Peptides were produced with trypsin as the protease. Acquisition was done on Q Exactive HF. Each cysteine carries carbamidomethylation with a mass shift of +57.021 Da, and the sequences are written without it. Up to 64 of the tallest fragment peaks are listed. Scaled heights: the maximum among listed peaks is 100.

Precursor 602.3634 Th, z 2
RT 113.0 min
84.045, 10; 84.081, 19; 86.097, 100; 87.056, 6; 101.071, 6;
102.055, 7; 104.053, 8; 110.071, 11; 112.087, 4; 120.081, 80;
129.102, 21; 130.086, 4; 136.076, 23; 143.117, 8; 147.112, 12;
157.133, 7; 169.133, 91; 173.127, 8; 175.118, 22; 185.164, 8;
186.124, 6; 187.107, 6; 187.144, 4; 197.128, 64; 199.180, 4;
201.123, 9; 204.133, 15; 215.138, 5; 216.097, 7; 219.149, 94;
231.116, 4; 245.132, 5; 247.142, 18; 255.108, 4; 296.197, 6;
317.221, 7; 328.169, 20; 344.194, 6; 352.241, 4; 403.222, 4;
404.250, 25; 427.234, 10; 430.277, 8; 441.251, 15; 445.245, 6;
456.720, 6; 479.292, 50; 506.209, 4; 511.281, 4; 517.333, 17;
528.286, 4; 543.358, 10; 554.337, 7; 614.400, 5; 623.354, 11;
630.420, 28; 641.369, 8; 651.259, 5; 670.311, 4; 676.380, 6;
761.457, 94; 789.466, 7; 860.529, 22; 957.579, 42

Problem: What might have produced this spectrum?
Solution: FVPVMLISIGK
Reliability: 0.99

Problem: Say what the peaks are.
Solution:
84.081  imm(K-NH3)
86.097  imm(L/I)
104.053  imm(M)
120.081  imm(F)
129.102  y1-H2O
130.086  y1-NH3
147.112  y1
169.133  int VP-CO
173.127  int IS-CO
186.124  y2-H2O
187.107  y2-NH3
197.128  int VP
201.123  int IS
204.133  y2
219.149  a2
231.116  int VM
245.132  int ML
247.142  b2
296.197  int VPV
317.221  y3
328.169  int PVM
344.194  b3
404.250  y4
427.234  int VPVM
441.251  int PVML
445.245  int MLIS
479.292  y9²⁺
517.333  y5
554.337  int PVMLI
630.420  y6
641.369  int PVMLIS
761.457  y7
860.529  y8
957.579  y9

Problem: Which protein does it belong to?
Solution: Oxidoreductase (BATR1942_08465, A0ABN3ZAU4), residues 172 to 182.

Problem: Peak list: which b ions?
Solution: b2 and b3.